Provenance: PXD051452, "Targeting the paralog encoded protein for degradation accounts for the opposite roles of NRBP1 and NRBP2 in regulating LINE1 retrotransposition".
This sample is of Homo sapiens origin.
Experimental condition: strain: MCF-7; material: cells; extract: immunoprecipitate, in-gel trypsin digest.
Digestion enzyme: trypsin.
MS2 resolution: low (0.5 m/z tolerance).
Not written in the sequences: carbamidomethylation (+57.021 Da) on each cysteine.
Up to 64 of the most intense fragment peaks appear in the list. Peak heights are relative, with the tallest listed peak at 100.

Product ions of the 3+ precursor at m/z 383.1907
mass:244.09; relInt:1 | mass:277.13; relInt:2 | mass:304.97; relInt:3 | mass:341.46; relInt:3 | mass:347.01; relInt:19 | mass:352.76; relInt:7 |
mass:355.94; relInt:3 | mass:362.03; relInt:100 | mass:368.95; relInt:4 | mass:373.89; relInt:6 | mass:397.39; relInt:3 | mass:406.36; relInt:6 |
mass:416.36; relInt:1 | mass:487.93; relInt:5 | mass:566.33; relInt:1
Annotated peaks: 406.36 -> y6(2+) | 397.39 -> y6-18(2+)
Candidate peptides:
1. [+26.0157]-M[+15.9949]YEEHLKR (prob. 0.40)
2. another sequence or form (prob. 0.60)
Measured neutral mass: 1146.550 Da